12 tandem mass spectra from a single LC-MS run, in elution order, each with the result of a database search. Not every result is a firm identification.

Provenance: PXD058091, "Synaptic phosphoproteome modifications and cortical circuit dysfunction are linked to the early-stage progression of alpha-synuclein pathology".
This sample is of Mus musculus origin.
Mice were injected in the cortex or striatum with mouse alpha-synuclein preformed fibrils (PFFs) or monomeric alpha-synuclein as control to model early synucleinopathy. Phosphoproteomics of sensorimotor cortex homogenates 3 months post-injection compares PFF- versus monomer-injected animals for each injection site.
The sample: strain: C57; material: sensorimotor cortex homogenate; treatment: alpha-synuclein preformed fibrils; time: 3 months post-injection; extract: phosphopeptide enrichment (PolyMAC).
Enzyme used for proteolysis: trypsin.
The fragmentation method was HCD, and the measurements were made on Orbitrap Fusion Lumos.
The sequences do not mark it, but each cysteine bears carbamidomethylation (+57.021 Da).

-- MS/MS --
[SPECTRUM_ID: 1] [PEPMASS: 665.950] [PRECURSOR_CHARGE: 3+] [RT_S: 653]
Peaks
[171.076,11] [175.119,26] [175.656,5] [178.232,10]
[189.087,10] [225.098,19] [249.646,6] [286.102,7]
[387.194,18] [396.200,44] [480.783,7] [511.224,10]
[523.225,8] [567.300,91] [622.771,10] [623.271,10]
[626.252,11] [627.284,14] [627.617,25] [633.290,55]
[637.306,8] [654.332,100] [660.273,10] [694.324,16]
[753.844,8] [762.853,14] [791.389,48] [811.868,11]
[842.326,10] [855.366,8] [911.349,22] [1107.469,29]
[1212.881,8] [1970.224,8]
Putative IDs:
1. STANHDSES(+79.97)PVHSPSAHR | fairly confident
Explained intensity: 79%; Cleavages seen: 8 of 17; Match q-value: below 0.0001; Taxon: Mus musculus; Precursor neutral mass: 1994.828 Da; Order not fixed by the main ion series: S1-T2, A3-H5, S7-E8, S9-V11, P14-H17
Peaks accounted for:
654.332  y(6)
567.300  y(5)
633.290  p-H3PO4^3
791.389  y(7)
396.200  y(7)^2
1107.469  b(11)-H3PO4
175.119  y(1)
225.098  int(HS)
387.194  y(7)-H2O^2
694.324  y(13)-H3PO4^2
762.853  y(14)-H3PO4^2
171.076  b(2)-H2O
626.252  b(6)
511.224  b(5)
842.326  b(8)
189.087  b(2)
623.271  b(12)-H3PO4^2 13C
660.273  p-NH3^3
622.771  b(12)-H3PO4^2
637.306  y(6)-NH3

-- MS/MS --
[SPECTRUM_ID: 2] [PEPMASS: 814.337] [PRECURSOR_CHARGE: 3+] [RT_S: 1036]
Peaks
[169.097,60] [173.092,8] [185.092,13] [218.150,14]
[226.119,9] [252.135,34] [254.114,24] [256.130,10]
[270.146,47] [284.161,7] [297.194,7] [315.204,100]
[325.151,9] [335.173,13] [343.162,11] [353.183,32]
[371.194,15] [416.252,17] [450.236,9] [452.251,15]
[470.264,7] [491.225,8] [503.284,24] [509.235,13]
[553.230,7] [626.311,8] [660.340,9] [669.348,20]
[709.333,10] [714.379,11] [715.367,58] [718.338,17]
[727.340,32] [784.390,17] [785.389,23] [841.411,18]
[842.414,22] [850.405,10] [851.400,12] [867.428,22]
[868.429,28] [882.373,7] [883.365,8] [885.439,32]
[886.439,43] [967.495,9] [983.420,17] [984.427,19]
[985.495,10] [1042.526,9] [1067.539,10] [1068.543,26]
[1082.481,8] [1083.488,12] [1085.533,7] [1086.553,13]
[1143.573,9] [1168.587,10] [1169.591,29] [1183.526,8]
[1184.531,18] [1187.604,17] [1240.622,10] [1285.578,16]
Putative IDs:
1. LQGT(+79.97)PECSLRY(+79.97)CTDPSTAPK | doubtful
2. LQGT(+79.97)PECS(+79.97)LRYCTDPSTAPK | doubtful
3. LQGTPECS(+79.97)LRY(+79.97)CTDPSTAPK | doubtful
Precursor neutral mass: 2439.989 Da
Peaks accounted for under the best match:
315.204  y(3)
715.367  y(7)
503.284  y(5)
416.252  y(4)
297.194  y(3)-H2O

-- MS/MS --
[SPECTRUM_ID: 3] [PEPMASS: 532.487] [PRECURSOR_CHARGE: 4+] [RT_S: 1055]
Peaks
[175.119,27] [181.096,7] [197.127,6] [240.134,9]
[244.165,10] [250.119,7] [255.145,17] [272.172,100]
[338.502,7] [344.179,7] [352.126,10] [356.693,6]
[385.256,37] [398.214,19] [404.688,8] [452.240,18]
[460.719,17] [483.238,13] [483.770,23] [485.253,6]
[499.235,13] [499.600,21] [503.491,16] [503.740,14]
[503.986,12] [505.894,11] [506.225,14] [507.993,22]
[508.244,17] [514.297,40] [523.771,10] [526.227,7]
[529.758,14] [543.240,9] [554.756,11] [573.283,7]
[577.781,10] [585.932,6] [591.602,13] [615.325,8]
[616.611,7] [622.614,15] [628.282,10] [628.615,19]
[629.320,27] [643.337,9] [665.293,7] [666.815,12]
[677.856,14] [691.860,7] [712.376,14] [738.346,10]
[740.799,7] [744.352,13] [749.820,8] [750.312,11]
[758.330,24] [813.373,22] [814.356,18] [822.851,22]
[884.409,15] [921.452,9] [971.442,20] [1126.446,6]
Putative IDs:
1. KQGGGDHQIHSAS(+79.97)DDEIPR | fairly confident
Explained intensity: 49%; Cleavages seen: 9 of 18; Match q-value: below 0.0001; Precursor neutral mass: 2125.919 Da; Order not fixed by the main ion series: K1-Q8, S11-S13
Peaks accounted for:
272.172  y(2)
514.297  y(4)
385.256  y(3)
629.320  y(5)
175.119  y(1)
758.330  b(15)-H3PO4^2
813.373  y(7)-H3PO4
507.993  p-H3PO4^4
822.851  b(16)-H3PO4^2
971.442  y(9)-H3PO4
508.244  p-H3PO4^4 13C
255.145  y(2)-NH3
884.409  y(8)-H3PO4
529.758  b(10)^2
744.352  y(6)
554.756  y(10)-H3PO4^2
240.134  b(2)-NH3
921.452  b(9)
404.688  b(8)^2
526.227  b(6)-NH3
740.799  b(14)-H2O^2

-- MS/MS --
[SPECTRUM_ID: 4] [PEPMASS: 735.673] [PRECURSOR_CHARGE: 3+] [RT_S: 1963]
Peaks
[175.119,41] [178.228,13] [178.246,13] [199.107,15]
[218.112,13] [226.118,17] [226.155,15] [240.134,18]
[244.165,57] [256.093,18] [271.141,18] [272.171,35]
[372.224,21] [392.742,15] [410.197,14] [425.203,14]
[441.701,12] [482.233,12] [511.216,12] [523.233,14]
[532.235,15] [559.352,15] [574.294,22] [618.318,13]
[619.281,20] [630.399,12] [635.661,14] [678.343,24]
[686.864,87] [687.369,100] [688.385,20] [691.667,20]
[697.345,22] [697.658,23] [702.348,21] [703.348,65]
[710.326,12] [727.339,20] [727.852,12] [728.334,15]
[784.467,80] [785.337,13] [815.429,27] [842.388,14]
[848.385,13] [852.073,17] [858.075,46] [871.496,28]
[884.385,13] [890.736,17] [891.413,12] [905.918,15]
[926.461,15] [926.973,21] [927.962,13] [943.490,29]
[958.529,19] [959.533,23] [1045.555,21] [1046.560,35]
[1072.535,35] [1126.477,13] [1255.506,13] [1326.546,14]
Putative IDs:
1. DAS(+79.97)PGRGSHSQSSSPGALTLGR | fairly confident
Explained intensity: 19%; Cleavages seen: 8 of 21; Taxon: Mus musculus; Precursor neutral mass: 2203.997 Da; Order not fixed by the main ion series: D1-S3, P4-Q11, P15-G16, L18-G21
Peaks accounted for:
784.467  y(8)
175.119  y(1)
871.496  y(9)
1045.555  y(11)
958.529  y(10)
256.093  b(3)-H3PO4
392.742  y(8)^2
926.461  y(19)^2
559.352  y(5)
710.326  b(8)-H3PO4
630.399  y(6)

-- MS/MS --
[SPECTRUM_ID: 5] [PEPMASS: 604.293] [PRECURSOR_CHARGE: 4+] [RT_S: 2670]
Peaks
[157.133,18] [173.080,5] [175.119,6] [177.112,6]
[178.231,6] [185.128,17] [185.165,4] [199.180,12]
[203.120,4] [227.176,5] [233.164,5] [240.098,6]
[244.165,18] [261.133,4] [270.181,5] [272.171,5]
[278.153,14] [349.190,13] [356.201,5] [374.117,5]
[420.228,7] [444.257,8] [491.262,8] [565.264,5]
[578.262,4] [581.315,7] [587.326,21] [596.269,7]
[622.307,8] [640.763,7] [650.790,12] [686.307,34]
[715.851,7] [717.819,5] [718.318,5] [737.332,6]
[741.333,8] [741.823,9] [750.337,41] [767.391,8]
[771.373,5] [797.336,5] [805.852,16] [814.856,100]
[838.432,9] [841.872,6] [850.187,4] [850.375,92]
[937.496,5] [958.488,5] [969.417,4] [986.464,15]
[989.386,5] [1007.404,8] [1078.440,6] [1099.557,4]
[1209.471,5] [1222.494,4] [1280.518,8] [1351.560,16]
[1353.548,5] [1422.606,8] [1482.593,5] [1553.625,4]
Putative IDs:
1. IIVNSHS(+79.97)PASSAAISQQDFHPK | doubtful
2. IIVNSHSPASS(+79.97)AAISQQDFHPK | doubtful
3. IIVNSHSPAS(+79.97)SAAISQQDFHPK | doubtful
4. IIVNS(+79.97)HSPASSAAISQQDFHPK | doubtful
Precursor neutral mass: 2413.143 Da
Peaks accounted for under the best match:
244.165  y(2)
986.464  y(8)
199.180  a(2)
227.176  b(2)
771.373  y(6)
1099.557  y(9)
578.262  b(11)-H2O^2
Further peaks fit a co-eluting peptide: LAEQAERYDDMAAAMK/3 at m/z 604.95, with b(2) 185.128, y(2) 278.153, y(3) 349.190, y(4) 420.228, y(5) 491.262, y(6) 622.307, y(7) 737.332

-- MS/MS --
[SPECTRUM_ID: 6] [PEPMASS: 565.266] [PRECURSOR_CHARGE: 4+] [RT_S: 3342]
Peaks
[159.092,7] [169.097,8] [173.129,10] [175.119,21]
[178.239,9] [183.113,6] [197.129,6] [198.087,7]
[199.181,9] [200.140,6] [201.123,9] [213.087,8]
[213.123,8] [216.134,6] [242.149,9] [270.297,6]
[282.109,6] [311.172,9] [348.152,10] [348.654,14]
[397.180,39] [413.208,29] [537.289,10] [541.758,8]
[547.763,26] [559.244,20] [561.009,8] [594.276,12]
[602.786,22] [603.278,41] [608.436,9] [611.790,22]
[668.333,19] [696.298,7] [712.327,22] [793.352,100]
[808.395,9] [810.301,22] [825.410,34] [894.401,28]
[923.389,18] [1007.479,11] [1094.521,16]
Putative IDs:
1. SKS(+79.97)DPSQLIQSLTPHSCHR | tentative
2. SKSDPS(+79.97)QLIQSLTPHSCHR | doubtful
Taxon: Mus musculus; Precursor neutral mass: 2257.035 Da
Peaks accounted for under the best match:
793.352  y(6)
603.278  y(10)-NH3^2
397.180  y(6)^2
825.410  b(8)-H3PO4
413.208  b(8)-H3PO4^2
894.401  y(7)
547.763  y(9)^2
810.301  b(7)
602.786  y(10)-H2O^2
611.790  y(10)^2
712.327  b(7)-H3PO4
175.119  y(1)
559.244  y(4)
668.333  y(11)^2
923.389  b(8)
1094.521  y(9)
348.654  y(5)^2
1007.479  y(8)
173.129  int(SL-CO)
201.123  int(SL)
242.149  int(QL)
561.009  p-NH3^4
213.087  int(DP)
696.298  y(5)
216.134  b(2)
183.113  int(SL-H2O)

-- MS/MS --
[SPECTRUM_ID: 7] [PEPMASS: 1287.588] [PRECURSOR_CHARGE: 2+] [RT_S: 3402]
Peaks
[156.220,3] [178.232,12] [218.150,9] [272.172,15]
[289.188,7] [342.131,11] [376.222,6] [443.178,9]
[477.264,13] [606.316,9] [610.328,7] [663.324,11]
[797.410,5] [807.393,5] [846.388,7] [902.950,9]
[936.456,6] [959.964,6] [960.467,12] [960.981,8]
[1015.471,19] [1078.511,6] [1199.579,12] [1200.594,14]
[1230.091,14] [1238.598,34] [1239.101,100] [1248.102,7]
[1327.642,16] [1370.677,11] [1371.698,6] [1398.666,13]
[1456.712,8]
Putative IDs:
1. LSELDDRADALQAGAS(+79.97)QFETSAAK | fairly confident
Explained intensity: 38%; Cleavages seen: 9 of 23; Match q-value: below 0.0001; Precursor neutral mass: 2573.161 Da; Order not fixed by the main ion series: L1-D9, A10-L11, G14-F18, A23-K24
Peaks accounted for:
1238.598  p-H3PO4^2
1015.471  b(9)
1327.642  b(12)
1398.666  b(13)
477.264  y(5)
960.467  y(19)-H3PO4^2 13C
1199.579  b(11)
218.150  y(2)
606.316  y(6)
289.188  y(3)
1078.511  y(11)-H3PO4
959.964  y(19)-H3PO4^2
376.222  y(4)

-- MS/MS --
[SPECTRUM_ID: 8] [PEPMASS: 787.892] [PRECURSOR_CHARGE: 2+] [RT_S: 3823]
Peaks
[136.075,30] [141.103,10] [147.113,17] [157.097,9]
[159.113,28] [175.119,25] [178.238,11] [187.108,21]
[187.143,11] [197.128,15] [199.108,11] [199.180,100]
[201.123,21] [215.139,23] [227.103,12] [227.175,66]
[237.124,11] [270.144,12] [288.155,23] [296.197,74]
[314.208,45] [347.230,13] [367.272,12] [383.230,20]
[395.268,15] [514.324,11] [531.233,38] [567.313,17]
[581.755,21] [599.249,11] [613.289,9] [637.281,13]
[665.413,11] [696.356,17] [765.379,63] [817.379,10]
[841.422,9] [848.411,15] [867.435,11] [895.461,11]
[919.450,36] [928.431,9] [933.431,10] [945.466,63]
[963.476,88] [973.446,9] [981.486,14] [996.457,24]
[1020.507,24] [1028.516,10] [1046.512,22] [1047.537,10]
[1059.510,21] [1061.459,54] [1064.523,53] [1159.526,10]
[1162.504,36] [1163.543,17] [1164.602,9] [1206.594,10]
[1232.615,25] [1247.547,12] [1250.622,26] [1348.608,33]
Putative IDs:
1. LLSVTPTS(+79.97)EGYSIK | fairly confident
Explained intensity: 61%; Cleavages seen: 8 of 13; Taxon: Mus musculus; Precursor neutral mass: 1573.769 Da; Order not fixed by the main ion series: P6-S8, G10-Y11, S12-I13
Peaks accounted for:
199.180  a(2)
963.476  y(9)-H3PO4
296.197  b(3)-H2O
227.175  b(2)
765.379  y(7)-H3PO4
1061.459  y(9)
1064.523  y(10)-H3PO4
314.208  b(3)
531.233  y(9)^2
1162.504  y(10)
1348.608  y(12)
136.075  Y immonium
159.113  int(SV-CO)
1250.622  y(12)-H3PO4
288.155  int(SVT)
201.123  int(LS)
187.108  int(SV)
581.755  y(10)^2
567.313  y(5)
147.113  y(1)
696.356  y(6)
395.268  b(4)-H2O
347.230  y(3)
270.144  int(SVT-H2O)
514.324  b(5)
199.108  int(TP)

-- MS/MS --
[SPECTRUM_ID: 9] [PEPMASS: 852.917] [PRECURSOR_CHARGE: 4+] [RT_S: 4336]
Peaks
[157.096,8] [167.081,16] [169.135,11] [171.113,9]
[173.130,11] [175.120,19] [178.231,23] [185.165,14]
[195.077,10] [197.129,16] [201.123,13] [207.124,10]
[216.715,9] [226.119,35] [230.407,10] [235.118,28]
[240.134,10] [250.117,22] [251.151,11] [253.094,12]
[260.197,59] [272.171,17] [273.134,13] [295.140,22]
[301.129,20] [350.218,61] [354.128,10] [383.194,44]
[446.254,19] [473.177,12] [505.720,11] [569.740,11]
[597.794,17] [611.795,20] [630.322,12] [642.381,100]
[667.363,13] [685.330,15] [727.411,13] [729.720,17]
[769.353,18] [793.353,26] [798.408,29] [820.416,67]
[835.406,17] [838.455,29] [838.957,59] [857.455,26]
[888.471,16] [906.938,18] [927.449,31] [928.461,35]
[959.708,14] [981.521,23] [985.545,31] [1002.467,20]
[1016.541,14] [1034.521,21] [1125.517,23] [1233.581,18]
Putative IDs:
1. VLHYGDLEES(+79.97)PQGEVPHDSLQDKLPVADIK | fairly confident
Explained intensity: 34%; Cleavages seen: 8 of 29; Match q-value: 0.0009; Taxon: Mus musculus; Precursor neutral mass: 3407.639 Da; Order not fixed by the main ion series: V1-H3, Y4-D6, E9-V15, P16-L24, P25-V26, A27-D28, I29-K30
Peaks accounted for:
642.381  y(6)
350.218  b(3)
260.197  y(2)
383.194  int(GEVP)
927.449  b(8)
798.408  b(7)
838.455  y(15)^2
1125.517  b(10)-H3PO4
611.795  b(11)-H3PO4^2
446.254  y(4)
685.330  b(6)
185.165  a(2)
473.177  int(HYGD)

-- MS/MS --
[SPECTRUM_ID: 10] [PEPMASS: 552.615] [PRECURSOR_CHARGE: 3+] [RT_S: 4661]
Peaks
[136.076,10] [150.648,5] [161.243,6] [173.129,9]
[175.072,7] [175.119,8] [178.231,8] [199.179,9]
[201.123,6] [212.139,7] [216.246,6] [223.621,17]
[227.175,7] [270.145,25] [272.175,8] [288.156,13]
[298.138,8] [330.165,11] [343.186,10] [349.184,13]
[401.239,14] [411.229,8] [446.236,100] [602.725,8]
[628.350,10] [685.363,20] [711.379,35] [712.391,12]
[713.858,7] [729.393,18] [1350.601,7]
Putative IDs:
1. SSLLLDTVTS(+79.97)IPSSR | fairly confident
2. SSLLLDTVT(+79.97)SIPSSR | doubtful
Explained intensity: 65%; Cleavages seen: 6 of 14; Taxon: Mus musculus; Precursor neutral mass: 1654.823 Da; Order not fixed by the main ion series: L5-I11
Peaks accounted for under the best match:
446.236  y(4)
270.145  b(3)-H2O
729.393  y(7)-H3PO4
223.621  y(4)^2
401.239  b(4)
349.184  y(3)
288.156  b(3)
712.391  b(7)-H2O
330.165  int(LDT)
628.350  y(6)-H3PO4
173.129  int(SL-CO)
199.179  int(LL-CO)
175.119  y(1)
227.175  int(LL)
175.072  b(2)
201.123  int(SL)

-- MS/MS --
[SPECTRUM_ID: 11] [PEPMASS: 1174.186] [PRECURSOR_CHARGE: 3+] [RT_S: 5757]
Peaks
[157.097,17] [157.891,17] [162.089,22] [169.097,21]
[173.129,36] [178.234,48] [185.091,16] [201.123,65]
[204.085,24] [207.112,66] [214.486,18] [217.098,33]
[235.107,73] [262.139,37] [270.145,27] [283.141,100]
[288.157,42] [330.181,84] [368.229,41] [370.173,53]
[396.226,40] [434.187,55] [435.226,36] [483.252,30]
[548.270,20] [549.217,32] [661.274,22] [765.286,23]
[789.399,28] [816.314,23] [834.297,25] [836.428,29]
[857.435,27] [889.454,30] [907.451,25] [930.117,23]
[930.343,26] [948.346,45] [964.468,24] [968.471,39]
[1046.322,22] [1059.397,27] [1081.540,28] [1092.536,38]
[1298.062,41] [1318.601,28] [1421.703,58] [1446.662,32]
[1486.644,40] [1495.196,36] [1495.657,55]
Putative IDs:
1. FSISPANIASFSLTHLTDSDIEQGGS(+79.97)SEDGDKD | fairly confident
2. FSISPANIASFSLTHLTDSDIEQGGSS(+79.97)EDGDKD | doubtful
Explained intensity: 47%; Cleavages seen: 7 of 32; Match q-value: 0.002; Taxon: Mus musculus; Precursor neutral mass: 3519.536 Da; Order not fixed by the main ion series: F1-S2, I3-S4, P5-Q23, G24-S26, S27-E28, G30-D31, K32-D33
Peaks accounted for under the best match:
283.141  int(PAN)
330.181  b(3)-H2O
235.107  b(2)
207.112  a(2)
434.187  y(4)
370.173  int(SPAN)
948.346  y(10)-H3PO4
288.157  int(SIS)
1486.644  b(28)^2
396.226  int(PANI)
262.139  y(2)
1495.196  b(29)-H3PO4^2
435.226  b(4)
217.098  b(2)-H2O
549.217  y(5)
270.145  int(SIS-H2O)
834.297  y(8)-H3PO4
765.286  y(7)
1046.322  y(10)

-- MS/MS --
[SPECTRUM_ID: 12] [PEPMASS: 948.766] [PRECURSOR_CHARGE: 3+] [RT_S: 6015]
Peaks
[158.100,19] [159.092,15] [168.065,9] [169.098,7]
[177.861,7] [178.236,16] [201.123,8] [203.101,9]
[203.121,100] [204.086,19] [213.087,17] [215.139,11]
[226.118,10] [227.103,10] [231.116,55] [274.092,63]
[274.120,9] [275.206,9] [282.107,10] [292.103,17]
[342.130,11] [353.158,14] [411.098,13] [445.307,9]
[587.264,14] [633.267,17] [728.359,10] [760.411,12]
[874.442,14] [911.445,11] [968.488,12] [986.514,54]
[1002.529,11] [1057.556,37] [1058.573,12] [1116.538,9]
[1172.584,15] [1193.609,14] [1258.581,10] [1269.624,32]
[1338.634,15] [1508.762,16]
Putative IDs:
1. MVMPSWFDLMGLS(+79.97)PDAPEDEAGIKK | fairly confident
Explained intensity: 59%; Cleavages seen: 8 of 24; Taxon: Mus musculus; Precursor neutral mass: 2843.276 Da; Order not fixed by the main ion series: M1-V2, M3-S13, P17-E18, D19-A21, G22-I23
Peaks accounted for:
203.121  a(2)
231.116  b(2)
986.514  y(9)
1057.556  y(10)
1269.624  y(12)
633.267  int(PSWFD)
213.087  int(PD)
1508.762  y(15)-H3PO4
1338.634  y(13)-H3PO4
159.092  W immonium
1172.584  y(11)
968.488  y(9)-H2O
760.411  y(7)
342.130  int(PED)
1258.581  y(23)-H3PO4^2
227.103  int(PE)
445.307  y(4)
274.120  int(SW)
275.206  y(2)
169.098  int(AP)